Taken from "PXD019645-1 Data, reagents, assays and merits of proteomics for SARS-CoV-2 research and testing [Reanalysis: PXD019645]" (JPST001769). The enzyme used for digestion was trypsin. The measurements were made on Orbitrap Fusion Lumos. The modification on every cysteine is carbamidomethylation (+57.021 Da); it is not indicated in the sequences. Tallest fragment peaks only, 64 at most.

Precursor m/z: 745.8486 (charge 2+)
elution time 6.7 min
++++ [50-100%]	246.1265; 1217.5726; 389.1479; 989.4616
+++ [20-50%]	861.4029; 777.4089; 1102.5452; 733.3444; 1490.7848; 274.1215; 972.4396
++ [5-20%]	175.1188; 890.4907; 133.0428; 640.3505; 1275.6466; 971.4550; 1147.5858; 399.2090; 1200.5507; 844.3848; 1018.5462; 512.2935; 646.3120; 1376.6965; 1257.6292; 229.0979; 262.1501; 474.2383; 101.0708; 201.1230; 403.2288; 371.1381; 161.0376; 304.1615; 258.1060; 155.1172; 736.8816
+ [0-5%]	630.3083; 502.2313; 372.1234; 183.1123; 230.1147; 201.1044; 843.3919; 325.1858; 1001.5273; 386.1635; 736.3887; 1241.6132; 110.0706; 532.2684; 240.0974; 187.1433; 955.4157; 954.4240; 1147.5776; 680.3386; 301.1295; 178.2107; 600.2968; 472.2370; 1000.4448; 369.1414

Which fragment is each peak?
imm Q	101.0708
a1	133.0428
y1	175.1188
a2	246.1265
b2	274.1215
y2	304.1615
b3-H2O	371.1381
b3	389.1479
y3	403.2288
a4	474.2383
b4	502.2313
y4	532.2684
y5	646.3120
y6	733.3444
y7-H2O	843.3919
y7-NH3	844.3848
y7	861.4029
y8-H2O	971.4550
y8-NH3	972.4396
y8	989.4616
y9	1102.5452
y10-NH3	1200.5507
y10	1217.5726

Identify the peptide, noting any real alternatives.
CIDIQQSNEVER (0.99)

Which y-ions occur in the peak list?
y1, y2, y3, y4, y5, y6, y7, y8, y9 and y10.

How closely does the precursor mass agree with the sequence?
Against the calculated m/z of 745.8488, the error is -0.3 ppm.

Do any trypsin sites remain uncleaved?
Zero.

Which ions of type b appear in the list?
b2, b3 and b4.